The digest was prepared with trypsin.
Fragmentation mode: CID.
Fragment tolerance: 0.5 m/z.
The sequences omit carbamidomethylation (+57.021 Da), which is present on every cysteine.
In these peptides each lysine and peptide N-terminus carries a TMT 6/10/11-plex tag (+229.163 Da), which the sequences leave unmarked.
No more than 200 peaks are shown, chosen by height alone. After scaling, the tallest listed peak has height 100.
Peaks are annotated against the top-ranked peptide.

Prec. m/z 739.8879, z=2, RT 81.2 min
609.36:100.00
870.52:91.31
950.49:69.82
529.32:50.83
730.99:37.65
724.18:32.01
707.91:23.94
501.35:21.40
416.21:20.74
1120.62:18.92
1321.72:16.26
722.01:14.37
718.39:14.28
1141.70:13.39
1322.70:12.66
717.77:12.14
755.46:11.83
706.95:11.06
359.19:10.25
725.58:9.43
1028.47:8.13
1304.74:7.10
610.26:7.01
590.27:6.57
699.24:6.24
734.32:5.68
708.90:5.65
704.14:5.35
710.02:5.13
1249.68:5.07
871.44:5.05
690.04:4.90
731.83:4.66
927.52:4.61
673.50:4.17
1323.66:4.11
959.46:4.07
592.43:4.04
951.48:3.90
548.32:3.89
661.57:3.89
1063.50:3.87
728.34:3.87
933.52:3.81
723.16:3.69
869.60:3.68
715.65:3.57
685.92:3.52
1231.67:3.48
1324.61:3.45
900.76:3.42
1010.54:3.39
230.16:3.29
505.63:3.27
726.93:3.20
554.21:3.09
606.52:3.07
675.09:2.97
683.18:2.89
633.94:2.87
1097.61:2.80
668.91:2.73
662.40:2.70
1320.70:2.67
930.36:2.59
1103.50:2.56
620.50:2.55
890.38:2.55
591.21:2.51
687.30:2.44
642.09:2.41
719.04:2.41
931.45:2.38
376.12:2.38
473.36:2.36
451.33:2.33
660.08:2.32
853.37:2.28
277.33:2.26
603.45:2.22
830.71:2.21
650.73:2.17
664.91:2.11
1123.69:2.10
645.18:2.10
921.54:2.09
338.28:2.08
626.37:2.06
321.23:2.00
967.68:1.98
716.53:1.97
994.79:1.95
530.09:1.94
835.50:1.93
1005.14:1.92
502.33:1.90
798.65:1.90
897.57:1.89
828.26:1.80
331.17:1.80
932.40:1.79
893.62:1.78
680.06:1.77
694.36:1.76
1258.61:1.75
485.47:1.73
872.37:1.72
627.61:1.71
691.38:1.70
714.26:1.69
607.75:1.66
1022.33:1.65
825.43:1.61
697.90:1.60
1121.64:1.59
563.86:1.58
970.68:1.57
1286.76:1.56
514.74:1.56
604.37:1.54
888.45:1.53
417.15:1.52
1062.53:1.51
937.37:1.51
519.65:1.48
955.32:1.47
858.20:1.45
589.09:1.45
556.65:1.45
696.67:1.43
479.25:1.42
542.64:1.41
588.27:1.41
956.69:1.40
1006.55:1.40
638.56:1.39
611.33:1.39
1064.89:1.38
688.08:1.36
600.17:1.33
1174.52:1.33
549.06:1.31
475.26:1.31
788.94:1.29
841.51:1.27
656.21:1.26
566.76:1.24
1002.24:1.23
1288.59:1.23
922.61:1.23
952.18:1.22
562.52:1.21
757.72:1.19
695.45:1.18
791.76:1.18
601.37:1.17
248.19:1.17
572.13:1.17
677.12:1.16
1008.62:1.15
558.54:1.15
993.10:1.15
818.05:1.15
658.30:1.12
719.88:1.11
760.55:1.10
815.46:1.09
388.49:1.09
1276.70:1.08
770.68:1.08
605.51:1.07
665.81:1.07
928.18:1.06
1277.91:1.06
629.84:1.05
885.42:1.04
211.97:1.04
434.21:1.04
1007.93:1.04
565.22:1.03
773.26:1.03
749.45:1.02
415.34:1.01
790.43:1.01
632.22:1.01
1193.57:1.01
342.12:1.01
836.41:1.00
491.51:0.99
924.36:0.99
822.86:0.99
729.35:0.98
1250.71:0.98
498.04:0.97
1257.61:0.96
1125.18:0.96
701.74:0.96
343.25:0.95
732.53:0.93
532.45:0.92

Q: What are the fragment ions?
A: 321.23 y2-NH3, 338.28 y2, 359.19 b1, 416.21 b2, 417.15 b2 isotope, 451.33 y3, 501.35 a3, 529.32 b3, 592.43 y5-NH3, 609.36 y5, 610.26 y5 isotope, 626.37 b4, 724.18 y6, 730.99 p-H2O++, 755.46 b5, 870.52 b6, 871.44 b6 isotope, 927.52 b7, 933.52 y8-NH3, 950.49 y8, 951.48 y8 isotope, 1010.54 b8-H2O, 1028.47 b8, 1063.50 y9, 1120.62 y10, 1121.64 y10 isotope, 1123.69 b9-H2O, 1141.70 b9, 1304.74 b10

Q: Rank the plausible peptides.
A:
1. EGIPEDGTIYR | 99%